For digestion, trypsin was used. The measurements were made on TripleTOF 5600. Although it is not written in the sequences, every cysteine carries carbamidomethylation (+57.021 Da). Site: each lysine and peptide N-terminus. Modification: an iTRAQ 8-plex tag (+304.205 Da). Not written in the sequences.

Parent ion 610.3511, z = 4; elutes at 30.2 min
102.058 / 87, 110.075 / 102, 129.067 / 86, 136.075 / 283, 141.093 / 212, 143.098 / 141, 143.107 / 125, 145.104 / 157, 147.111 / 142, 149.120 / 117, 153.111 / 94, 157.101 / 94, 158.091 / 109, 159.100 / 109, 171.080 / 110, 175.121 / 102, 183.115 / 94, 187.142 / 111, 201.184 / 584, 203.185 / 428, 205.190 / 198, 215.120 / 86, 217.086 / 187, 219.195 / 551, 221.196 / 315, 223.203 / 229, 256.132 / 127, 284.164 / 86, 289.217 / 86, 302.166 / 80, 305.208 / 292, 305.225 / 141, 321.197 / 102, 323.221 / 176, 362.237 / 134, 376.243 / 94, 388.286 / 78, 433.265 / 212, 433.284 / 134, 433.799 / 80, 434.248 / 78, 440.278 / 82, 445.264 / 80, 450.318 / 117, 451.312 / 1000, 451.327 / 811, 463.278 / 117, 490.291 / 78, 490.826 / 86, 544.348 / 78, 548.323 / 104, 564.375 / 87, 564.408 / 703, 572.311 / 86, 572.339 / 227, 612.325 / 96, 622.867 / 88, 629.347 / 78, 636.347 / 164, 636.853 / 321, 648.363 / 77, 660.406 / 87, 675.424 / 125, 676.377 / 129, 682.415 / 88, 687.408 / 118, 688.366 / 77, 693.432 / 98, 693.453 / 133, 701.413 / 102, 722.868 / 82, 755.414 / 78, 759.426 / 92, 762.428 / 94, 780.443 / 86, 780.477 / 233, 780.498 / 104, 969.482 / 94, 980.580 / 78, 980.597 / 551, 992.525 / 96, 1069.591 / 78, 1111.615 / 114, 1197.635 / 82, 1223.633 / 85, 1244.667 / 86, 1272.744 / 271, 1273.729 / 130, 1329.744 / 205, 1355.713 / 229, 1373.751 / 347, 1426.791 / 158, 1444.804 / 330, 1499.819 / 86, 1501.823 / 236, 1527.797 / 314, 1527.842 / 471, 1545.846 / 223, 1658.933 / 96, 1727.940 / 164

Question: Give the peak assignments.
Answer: 451.312 y1, 564.408 y2, 980.597 b3, 1527.842 b8-H2O, 1373.751 b6, 1444.804 b7, 636.853 b5++, 136.075 immonium Y, 780.477 y4, 572.339 b4++, 1545.846 b8, 433.265 b1, 1727.940 b10-H2O, 1426.791 b7-H2O, 433.284 b2++, 693.453 y3, 675.424 y3-H2O, 1658.933 b9, 648.363 y9++

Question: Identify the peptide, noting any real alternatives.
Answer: {"QKDYETATLSEIK": "almost certain, 99%"}